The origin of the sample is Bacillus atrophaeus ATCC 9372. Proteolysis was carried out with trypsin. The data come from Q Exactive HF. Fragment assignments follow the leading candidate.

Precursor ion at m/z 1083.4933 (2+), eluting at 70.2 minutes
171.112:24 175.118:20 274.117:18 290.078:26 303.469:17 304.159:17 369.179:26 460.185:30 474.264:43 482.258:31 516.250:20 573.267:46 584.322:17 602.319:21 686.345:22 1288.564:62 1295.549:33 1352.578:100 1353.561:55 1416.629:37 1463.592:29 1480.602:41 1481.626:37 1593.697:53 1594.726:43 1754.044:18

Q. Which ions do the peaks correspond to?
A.
y1+ 175.118
y2+ 304.159
y4+ 474.264
y5+ 602.319
y11+ 1295.549
y12+ 1352.578
y13+ 1480.602
y14+ 1593.697
b2+ 171.112
b4+ 460.185
b5+ 573.267
b6+ 686.345
b12+ 1288.564
y5-H2O+ 584.322
y13-CH4SO+ 1416.629
y13-NH3+ 1463.592
internal EC(cam) 290.078

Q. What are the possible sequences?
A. AVEC(cam)IIQGSNESM(ox)EQGLER (secure, 99%)

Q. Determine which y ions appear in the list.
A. y1, y2, y4, y5, y11, y12, y13 and y14.

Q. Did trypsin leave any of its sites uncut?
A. There are none.

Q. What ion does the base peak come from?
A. m/z 1352.578 = y12+; the last 12 residues (GSNESMEQGLER), charge 1+.